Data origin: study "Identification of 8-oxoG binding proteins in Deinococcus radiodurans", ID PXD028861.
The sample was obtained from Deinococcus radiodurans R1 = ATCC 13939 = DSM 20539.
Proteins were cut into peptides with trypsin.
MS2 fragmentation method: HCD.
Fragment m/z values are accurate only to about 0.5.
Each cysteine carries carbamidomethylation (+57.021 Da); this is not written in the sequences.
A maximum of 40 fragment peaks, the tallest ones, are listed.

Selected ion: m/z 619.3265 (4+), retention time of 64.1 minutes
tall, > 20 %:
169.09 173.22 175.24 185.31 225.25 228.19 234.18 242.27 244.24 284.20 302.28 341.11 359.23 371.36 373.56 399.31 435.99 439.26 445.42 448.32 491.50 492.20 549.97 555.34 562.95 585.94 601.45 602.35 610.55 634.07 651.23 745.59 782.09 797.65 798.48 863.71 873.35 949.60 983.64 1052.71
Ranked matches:
1. IQMLASHNLLSPAN[+0.9840]GEPNVKPSR - 95%
Modified residues: deamidation on N14
Calculated monoisotopic mass: 2473.2747 Da
Share of listed intensity explained: 25%
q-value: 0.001
Protein match: DNA-directed RNA polymerase subunit beta' (rpoC, Q9RVW0)
Protein positions: 778-800
Species: Deinococcus radiodurans
Observed mass: 2473.277 Da
Ion assignments: y1 = 175.24; b2 = 242.27; y3 = 359.23; b8^2 = 448.32; y12^2 = 634.07; y7 = 797.65; y7 M+1 = 798.48; y9 = 983.64